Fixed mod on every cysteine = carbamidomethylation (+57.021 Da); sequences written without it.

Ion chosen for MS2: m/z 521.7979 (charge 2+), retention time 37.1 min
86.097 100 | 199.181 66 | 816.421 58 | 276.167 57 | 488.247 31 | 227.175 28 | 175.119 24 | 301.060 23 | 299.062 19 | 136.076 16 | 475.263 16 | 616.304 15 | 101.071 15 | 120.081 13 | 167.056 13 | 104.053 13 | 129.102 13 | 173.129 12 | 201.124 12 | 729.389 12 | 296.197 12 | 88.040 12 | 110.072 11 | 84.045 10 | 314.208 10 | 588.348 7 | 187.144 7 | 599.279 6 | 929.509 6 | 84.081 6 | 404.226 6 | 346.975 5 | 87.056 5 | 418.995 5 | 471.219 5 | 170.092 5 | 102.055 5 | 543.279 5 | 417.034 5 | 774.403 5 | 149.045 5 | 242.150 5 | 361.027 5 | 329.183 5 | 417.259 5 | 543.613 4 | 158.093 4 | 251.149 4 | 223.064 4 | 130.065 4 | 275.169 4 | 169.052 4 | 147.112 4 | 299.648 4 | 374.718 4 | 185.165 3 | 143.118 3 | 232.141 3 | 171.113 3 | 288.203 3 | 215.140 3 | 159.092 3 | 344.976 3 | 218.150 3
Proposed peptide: LLSLQPDTR, very strong
Modified residues: none
Molecular formula: C45H79N13O15
Theoretical neutral mass: 1041.5819 Da
Error: -0.6 ppm
Explained intensity: 65%
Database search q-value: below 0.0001
Protein's organism: Frankia alni
Precursor neutral mass: 1041.581 Da
Residues whose order the peaks leave open: P6-D7
Identified fragments:
86.097 100 "imm L/I" | 199.181 66 "a2+" | 816.421 58 "y7+" | 276.167 57 "y2+" | 488.247 31 "y4+" | 227.175 28 "b2+" | 175.119 24 "y1+" | 301.060 23 "unknown" | 299.062 19 "unknown" | 136.076 16 "unknown" | 475.263 16 "unknown" | 616.304 15 "y5+" | 101.071 15 "imm Q" | 120.081 13 "unknown" | 167.056 13 "unknown" | 104.053 13 "unknown" | 129.102 13 "unknown" | 173.129 12 "LS-CO internal" | 201.124 12 "LS internal" | 729.389 12 "y6+" | 296.197 12 "b3-H2O+" | 88.040 12 "imm D" | 110.072 11 "unknown" | 84.045 10 "imm Q-NH3" | 314.208 10 "b3+" | 588.348 7 "unknown" | 187.144 7 "unknown" | 599.279 6 "y5-NH3+" | 929.509 6 "y8+" | 84.081 6 "unknown" | 404.226 6 "unknown" | 346.975 5 "unknown" | 87.056 5 "unknown" | 418.995 5 "unknown" | 471.219 5 "y4-NH3+" | 170.092 5 "unknown" | 102.055 5 "unknown" | 543.279 5 "unknown" | 417.034 5 "unknown" | 774.403 5 "unknown" | 149.045 5 "unknown" | 242.150 5 "LQ internal" | 361.027 5 "unknown" | 329.183 5 "SLQ internal" | 417.259 5 "unknown" | 543.613 4 "unknown" | 158.093 4 "y1-NH3+" | 251.149 4 "unknown" | 223.064 4 "unknown" | 130.065 4 "unknown" | 275.169 4 "unknown" | 169.052 4 "unknown" | 147.112 4 "unknown" | 299.648 4 "y5-H2O++" | 374.718 4 "unknown" | 185.165 3 "unknown" | 143.118 3 "unknown" | 232.141 3 "unknown" | 171.113 3 "unknown" | 288.203 3 "unknown" | 215.140 3 "unknown" | 159.092 3 "unknown" | 344.976 3 "unknown" | 218.150 3 "unknown"

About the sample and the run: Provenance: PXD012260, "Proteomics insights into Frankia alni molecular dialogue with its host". The sample was sourced from Frankia alni ACN14a. Conditions of this sample: strain: ACN14a. Proteolysis was carried out with trypsin. Source instrument: Q Exactive.